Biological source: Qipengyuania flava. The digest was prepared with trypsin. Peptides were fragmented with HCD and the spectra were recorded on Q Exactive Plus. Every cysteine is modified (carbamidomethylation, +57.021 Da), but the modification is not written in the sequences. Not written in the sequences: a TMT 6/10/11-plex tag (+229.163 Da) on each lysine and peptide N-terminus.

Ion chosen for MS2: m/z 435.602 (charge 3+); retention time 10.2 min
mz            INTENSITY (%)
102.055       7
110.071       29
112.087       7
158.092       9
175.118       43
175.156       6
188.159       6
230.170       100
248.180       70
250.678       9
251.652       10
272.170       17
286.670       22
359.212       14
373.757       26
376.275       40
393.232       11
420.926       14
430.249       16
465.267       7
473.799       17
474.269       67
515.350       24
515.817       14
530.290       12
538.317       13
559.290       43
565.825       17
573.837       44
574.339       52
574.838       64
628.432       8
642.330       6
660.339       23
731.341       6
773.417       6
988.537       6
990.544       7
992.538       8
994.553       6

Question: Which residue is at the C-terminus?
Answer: K (lysine).

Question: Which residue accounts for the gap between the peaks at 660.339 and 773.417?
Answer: The interval measures 113.078 and matches leucine or isoleucine (L/I), residue mass 113.084.

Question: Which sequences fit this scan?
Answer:
#1 EAETLRK | high, 99%

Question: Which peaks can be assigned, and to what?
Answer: 102.06 Imm-E, 112.09 Imm-R-NH3, 230.17 intact tag, 359.21 b1, 373.76 y4++, 376.28 y1, 430.25 b2, 465.27 b6++, 473.80 y6++, 515.35 y2-NH3, 559.29 b3, 628.43 y3-NH3, 642.33 b4-H2O, 660.34 b4, 773.42 b5

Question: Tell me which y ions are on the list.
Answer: y1, y4 and y6.